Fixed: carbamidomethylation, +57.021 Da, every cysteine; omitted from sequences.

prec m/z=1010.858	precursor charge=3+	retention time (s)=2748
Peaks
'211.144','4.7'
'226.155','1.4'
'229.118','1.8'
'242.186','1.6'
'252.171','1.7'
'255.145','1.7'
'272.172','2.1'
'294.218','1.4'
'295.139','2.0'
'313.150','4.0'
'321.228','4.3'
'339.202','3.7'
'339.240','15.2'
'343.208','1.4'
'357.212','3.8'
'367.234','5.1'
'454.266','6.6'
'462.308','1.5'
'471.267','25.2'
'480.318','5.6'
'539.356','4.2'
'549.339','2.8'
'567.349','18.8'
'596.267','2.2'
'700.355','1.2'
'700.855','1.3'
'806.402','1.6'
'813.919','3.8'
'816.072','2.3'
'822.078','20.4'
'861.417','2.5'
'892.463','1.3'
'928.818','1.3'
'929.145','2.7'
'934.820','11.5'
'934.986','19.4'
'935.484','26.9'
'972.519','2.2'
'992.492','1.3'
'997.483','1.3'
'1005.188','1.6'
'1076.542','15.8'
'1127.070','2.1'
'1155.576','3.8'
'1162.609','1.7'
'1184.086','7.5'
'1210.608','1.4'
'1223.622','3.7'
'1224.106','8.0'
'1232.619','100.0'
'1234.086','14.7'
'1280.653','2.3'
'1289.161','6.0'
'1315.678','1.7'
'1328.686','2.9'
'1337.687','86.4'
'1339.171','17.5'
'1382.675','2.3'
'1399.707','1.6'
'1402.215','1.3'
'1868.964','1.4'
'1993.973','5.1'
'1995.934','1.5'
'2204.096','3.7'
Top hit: DIKPIPGGTPADLENLPGRVEFQDQAPR
Conf.: 0.99
PTMs: none
Molecular formula: C133H212N38O43
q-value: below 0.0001
Fragment matches: 211.144 (internal-PI) | 226.155 (internal-KP) | 229.118 (b_2) | 242.186 (internal-IK) | 255.145 (y_2-NH3) | 272.172 (y_2) | 313.150 (internal-PGGT) | 339.202 (b_3-H2O) | 339.240 (internal-IKP) | 343.208 (y_3) | 357.212 (b_3) | 454.266 (b_4) | 471.267 (y_4) | 539.356 (a_5) | 549.339 (b_5-H2O) | 567.349 (b_5) | 700.355 (y_12 2+) | 700.855 (y_12 2+ M+1) | 813.919 (y_14 2+) | 861.417 (y_7) | 934.820 (y_26 3+) | 934.986 (y_16 2+) | 935.484 (y_16 2+ M+1) | 972.519 (y_27 3+) | 992.492 (y_17 2+) | 1005.188 (p-NH3 3+) | 1076.542 (y_19 2+) | 1127.070 (y_20 2+) | 1155.576 (y_21 2+) | 1162.609 (b_12) | 1184.086 (y_22 2+) | 1224.106 (y_23-NH3 2+) | 1232.619 (y_23 2+) | 1280.653 (b_24 2+) | 1289.161 (y_24 2+) | 1328.686 (y_25-H2O 2+) | 1337.687 (y_25 2+) | 1382.675 (y_12-NH3) | 1399.707 (y_12) | 1868.964 (y_16)

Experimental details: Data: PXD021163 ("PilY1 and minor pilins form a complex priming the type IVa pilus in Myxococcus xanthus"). Derived from Myxococcus xanthus DK 1622. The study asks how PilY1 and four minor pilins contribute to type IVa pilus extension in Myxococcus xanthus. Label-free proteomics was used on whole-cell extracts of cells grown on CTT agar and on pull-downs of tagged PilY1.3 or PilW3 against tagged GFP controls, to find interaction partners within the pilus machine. Recorded for this sample: strain: DK1622 derivative. Peptides were produced with trypsin as the protease. Mass spectrometer used: Q Exactive.